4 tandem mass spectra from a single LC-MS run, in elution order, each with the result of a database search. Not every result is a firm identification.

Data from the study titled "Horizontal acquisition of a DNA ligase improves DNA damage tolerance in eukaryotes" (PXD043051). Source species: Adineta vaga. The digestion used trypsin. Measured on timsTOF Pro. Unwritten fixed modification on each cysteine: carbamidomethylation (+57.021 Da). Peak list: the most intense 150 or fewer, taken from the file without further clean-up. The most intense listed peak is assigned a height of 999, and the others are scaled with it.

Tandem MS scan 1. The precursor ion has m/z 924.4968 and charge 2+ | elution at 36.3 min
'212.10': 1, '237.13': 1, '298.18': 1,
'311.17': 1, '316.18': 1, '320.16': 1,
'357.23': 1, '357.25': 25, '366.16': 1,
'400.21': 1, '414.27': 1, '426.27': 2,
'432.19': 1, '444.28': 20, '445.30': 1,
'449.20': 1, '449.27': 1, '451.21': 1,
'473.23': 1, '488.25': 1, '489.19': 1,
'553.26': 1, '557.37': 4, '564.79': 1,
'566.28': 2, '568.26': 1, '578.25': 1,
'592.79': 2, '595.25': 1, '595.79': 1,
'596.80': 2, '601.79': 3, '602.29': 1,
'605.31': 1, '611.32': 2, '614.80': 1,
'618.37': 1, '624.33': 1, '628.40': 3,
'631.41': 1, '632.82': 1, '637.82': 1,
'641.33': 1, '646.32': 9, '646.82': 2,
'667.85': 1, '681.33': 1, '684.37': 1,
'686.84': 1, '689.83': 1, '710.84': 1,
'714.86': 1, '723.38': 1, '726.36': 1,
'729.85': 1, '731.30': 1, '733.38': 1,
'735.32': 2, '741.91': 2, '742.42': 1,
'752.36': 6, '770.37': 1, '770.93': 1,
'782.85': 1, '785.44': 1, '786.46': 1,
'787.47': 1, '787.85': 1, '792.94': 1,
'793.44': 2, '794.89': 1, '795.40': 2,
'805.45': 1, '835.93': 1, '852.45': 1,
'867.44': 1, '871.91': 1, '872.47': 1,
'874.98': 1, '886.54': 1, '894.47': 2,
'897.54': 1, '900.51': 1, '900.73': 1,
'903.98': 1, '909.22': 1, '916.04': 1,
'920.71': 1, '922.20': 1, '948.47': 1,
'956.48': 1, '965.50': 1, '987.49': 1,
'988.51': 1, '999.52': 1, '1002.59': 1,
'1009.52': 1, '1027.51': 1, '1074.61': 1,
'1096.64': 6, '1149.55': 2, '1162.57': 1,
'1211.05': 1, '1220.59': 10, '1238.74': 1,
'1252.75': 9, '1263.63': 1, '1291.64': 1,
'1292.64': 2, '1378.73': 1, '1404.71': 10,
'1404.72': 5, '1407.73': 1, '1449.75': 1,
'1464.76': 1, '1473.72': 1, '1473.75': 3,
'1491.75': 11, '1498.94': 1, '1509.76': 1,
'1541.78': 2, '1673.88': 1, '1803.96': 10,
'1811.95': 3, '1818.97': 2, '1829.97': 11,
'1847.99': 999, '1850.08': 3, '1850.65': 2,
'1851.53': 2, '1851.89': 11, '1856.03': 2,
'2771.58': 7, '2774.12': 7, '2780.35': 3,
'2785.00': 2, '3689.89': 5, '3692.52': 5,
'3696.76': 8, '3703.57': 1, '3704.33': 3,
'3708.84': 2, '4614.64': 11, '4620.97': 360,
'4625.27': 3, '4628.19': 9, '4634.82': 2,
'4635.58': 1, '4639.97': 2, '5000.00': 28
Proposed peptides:
1) TYTTERPVNSAAISPLK | 60%
2) other | 40%
Observed mass: 1846.979 Da
Identified fragments:
  357.25 y(3)
  444.28 y(4)
  557.37 y(5)
  628.40 y(6)
  786.46 y(8)
  900.51 y(9)
  1096.64 y(11)
  1252.75 y(12)
  741.91 y(14) 2+
  366.16 b(3)
  752.36 b(6)
  948.47 b(8)
  1149.55 b(10)
  1220.59 b(11)
  1291.64 b(12)
  646.32 b(12) 2+
  1404.71 b(13)
  1491.75 b(14)
  794.89 b(15) 2+
  426.27 y(4)-H2O
  618.37 y(12)-NH3 2+
  449.20 b(4)-H2O
  578.25 b(5)-H2O
  735.32 b(6)-NH3
  566.28 b(10)-H2O 2+
  601.79 b(11)-H2O 2+
  1473.72 b(14)-H2O
  237.13 a(2)
  1263.63 a(12)
  1847.99 prec
  602.29 b(11)-H2O 2+ isotope
  646.82 b(12) 2+ isotope
  787.47 y(8) isotope

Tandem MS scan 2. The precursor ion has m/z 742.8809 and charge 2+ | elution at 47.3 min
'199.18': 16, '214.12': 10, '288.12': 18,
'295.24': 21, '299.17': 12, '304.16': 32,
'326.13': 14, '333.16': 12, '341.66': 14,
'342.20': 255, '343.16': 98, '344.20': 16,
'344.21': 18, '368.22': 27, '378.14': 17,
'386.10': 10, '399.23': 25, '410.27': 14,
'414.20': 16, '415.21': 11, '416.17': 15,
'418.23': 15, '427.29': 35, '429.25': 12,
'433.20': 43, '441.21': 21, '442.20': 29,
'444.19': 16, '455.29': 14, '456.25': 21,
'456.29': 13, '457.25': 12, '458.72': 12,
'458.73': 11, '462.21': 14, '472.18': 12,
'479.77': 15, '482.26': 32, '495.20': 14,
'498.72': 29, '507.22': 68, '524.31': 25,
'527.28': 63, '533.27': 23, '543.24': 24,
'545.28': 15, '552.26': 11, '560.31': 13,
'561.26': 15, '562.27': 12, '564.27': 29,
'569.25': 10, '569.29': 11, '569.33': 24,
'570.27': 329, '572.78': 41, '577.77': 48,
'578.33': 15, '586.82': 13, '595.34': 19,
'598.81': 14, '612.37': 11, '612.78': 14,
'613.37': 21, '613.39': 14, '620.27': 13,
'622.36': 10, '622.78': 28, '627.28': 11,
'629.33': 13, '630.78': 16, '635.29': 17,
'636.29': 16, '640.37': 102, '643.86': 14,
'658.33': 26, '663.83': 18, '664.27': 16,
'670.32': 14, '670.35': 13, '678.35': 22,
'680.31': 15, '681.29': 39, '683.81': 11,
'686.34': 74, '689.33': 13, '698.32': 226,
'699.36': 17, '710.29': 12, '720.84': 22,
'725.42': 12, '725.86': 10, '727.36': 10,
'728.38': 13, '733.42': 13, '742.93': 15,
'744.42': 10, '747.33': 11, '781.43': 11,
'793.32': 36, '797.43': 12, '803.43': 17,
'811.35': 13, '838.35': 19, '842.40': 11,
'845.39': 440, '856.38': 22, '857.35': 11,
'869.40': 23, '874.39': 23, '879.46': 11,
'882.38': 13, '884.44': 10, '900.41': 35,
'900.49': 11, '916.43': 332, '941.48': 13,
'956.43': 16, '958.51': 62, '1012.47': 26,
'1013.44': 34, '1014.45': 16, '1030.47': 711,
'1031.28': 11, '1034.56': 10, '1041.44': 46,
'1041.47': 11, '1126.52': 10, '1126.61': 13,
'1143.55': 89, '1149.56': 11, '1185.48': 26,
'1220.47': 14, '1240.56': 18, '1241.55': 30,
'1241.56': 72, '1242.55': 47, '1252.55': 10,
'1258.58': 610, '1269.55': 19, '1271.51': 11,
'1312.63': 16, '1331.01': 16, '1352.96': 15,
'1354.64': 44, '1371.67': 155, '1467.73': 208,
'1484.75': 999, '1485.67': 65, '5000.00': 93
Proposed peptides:
1) LIDINAFQHEER | 99%
Modified residues: none
Formula: C65H101N19O21
Theoretical neutral mass: 1483.7419 Da
Precursor mass error: +3.6 ppm
Observed mass: 1483.747 Da
Identified fragments:
  304.16 y(2)
  433.20 y(3)
  570.27 y(4)
  698.32 y(5)
  845.39 y(6)
  916.43 y(7)
  458.72 y(7) 2+
  1030.47 y(8)
  1143.55 y(9)
  1258.58 y(10)
  1371.67 y(11)
  686.34 y(11) 2+
  342.20 b(3)
  455.29 b(4)
  569.33 b(5)
  640.37 b(6)
  416.17 y(3)-NH3
  552.26 y(4)-H2O
  680.31 y(5)-H2O
  681.29 y(5)-NH3
  414.20 y(6)-H2O 2+
  1012.47 y(8)-H2O
  1013.44 y(8)-NH3
  507.22 y(8)-NH3 2+
  1126.52 y(9)-NH3
  1240.56 y(10)-H2O
  1241.55 y(10)-NH3
  1354.64 y(11)-NH3
  622.36 b(6)-H2O
  1034.56 b(9)-H2O
  199.18 a(2)
  612.37 a(6)
  1484.75 prec
  299.17 int. INA
  343.16 int. DIN
  456.25 int. IDIN
  457.25 int. IDIN isotope

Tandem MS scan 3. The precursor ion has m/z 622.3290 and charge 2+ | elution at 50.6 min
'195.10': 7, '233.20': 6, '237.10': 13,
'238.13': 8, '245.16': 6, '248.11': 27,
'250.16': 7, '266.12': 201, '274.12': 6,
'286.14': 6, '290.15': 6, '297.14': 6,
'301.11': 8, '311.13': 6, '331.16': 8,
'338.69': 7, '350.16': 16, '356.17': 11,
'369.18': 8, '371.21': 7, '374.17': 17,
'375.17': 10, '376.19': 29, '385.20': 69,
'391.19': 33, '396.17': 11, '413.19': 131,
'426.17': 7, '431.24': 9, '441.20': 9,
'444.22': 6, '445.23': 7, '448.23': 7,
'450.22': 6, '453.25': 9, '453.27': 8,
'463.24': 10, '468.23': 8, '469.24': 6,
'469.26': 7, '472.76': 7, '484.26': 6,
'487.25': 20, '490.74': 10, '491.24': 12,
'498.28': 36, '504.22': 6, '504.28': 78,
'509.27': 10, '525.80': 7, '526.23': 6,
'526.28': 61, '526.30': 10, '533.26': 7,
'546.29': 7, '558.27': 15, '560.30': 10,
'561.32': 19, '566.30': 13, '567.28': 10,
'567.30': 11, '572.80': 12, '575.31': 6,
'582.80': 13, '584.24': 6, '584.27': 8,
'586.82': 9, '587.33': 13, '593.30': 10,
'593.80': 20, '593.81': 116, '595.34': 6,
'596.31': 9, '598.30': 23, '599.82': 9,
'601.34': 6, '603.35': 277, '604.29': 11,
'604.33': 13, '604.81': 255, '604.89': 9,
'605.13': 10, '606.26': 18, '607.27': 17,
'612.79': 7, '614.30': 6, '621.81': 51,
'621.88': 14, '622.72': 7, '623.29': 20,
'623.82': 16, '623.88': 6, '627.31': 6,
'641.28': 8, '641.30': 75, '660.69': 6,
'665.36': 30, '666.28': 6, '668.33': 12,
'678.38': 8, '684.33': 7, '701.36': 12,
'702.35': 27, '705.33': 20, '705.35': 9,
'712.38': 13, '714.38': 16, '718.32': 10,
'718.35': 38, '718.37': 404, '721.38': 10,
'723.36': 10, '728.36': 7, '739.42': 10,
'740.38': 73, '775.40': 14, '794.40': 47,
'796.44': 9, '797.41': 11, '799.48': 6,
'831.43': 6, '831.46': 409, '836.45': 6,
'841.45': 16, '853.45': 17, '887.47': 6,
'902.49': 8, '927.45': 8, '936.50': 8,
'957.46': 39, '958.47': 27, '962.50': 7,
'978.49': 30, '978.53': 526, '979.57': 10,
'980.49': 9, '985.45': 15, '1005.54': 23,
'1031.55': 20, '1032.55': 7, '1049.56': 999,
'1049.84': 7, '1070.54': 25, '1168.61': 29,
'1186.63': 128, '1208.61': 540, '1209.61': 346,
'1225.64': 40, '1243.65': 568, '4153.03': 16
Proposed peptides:
1) GHAFIDVLTDR | 99%
Modified residues: none
Formula: C55H86N16O17
Theoretical neutral mass: 1242.6357 Da
Precursor mass error: +6.2 ppm
Observed mass: 1242.643 Da
Identified fragments:
  391.19 y(3)
  504.28 y(4)
  603.35 y(5)
  718.37 y(6)
  831.46 y(7)
  978.53 y(8)
  1049.56 y(9)
  1186.63 y(10)
  593.81 y(10) 2+
  266.12 b(3)
  413.19 b(4)
  526.28 b(5)
  641.30 b(6)
  740.38 b(7)
  853.45 b(8)
  374.17 y(3)-NH3
  487.25 y(4)-NH3
  1031.55 y(9)-H2O
  1168.61 y(10)-H2O
  248.11 b(3)-H2O
  238.13 a(3)
  385.20 a(4)
  498.28 a(5)
  712.38 a(7)
  1243.65 prec
  356.17 int. HAF
  376.19 int. FID
  469.26 int. HAFI
  1032.55 y(9)-H2O isotope

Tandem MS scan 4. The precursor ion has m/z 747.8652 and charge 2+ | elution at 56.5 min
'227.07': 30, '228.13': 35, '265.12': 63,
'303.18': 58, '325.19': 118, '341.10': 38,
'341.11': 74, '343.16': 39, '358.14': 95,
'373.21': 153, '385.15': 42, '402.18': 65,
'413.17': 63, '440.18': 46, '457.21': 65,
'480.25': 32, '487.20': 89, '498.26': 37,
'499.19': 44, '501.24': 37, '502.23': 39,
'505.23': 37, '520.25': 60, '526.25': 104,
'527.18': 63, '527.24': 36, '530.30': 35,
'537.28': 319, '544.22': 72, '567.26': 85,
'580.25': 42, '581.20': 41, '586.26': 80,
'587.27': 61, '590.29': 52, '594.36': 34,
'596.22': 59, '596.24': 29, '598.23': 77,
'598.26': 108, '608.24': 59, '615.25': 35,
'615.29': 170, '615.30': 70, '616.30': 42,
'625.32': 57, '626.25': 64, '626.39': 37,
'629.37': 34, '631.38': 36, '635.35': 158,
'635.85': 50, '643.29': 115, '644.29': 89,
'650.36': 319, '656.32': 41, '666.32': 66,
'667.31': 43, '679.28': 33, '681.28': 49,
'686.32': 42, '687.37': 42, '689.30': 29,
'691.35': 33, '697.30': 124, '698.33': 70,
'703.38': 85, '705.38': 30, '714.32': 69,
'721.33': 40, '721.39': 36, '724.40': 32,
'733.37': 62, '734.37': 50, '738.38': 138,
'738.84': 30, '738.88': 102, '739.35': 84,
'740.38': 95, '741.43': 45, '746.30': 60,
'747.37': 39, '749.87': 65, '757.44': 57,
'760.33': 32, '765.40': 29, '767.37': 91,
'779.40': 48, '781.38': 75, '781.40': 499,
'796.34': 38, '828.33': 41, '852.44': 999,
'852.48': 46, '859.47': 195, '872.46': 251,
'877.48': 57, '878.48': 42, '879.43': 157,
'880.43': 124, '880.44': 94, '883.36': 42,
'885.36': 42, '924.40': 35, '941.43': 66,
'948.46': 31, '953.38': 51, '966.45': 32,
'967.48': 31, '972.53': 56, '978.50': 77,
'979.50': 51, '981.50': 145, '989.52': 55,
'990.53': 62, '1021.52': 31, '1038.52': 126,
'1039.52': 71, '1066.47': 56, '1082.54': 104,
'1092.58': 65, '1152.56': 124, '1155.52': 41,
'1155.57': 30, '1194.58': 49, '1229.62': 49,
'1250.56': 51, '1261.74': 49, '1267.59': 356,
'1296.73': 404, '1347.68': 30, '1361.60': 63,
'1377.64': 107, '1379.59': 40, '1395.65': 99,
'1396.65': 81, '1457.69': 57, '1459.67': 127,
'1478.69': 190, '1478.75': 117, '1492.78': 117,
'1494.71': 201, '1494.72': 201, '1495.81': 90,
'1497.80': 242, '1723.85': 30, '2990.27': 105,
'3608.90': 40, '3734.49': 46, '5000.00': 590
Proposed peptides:
1) VQDNWAMLYAQR | 99%
Modified residues: none
Formula: C66H99N19O19S
Theoretical neutral mass: 1493.7085 Da
Precursor mass error: +4.9 ppm
Observed mass: 1493.716 Da
Identified fragments:
  303.18 y(2)
  537.28 y(4)
  650.36 y(5)
  781.40 y(6)
  852.44 y(7)
  1038.52 y(8)
  1152.56 y(9)
  1267.59 y(10)
  1395.65 y(11)
  698.33 y(11) 2+
  228.13 b(2)
  343.16 b(3)
  457.21 b(4)
  643.29 b(5)
  714.32 b(6)
  520.25 y(4)-NH3
  1250.56 y(10)-NH3
  1377.64 y(11)-H2O
  440.18 b(4)-NH3
  626.25 b(5)-NH3
  697.30 b(6)-NH3
  828.33 b(7)-NH3
  941.43 b(8)-NH3
  615.29 a(5)
  739.35 prec-NH3 2+
  1494.72 prec
  358.14 int. QDN
  544.22 int. QDNW
  644.29 b(5) isotope
  1039.52 y(8) isotope
  1396.65 y(11) isotope